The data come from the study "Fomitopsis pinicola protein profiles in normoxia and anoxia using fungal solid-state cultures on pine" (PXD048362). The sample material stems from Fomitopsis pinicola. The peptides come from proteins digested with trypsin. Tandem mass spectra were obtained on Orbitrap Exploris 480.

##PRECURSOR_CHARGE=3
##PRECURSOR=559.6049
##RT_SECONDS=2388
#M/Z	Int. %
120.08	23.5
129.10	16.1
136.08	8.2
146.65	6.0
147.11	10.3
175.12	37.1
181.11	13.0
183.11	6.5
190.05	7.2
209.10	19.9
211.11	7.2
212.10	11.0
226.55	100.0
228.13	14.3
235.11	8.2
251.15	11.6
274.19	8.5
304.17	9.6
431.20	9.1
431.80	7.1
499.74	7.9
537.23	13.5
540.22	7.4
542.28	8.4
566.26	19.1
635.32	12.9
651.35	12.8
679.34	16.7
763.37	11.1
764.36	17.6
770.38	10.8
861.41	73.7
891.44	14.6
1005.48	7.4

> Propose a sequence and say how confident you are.
HALEDLHPNIAC(+57.02)MR (prob. 99%)

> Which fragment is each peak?
* 175.12 = y1
* 181.11 = a2
* 209.10 = b2
* 212.10 = internal-PN
* 228.13 = internal-NI
* 251.15 = internal-LH
* 431.20 = y7 2+
* 499.74 = y8 2+
* 537.23 = y4
* 566.26 = b5
* 651.35 = a6
* 679.34 = b6
* 764.36 = y6
* 770.38 = y13 2+
* 861.41 = y7

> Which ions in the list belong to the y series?
y1, y4, y6, y7, y8 and y13.

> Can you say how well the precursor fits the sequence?
Theoretical m/z = 559.6047, thus error = +0.4 ppm.

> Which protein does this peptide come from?
Phospholipase (DAEQUDRAFT_484184, A0A165MSP6, Daedalea quercina), residues 157 to 170 (shared; other genes: 1).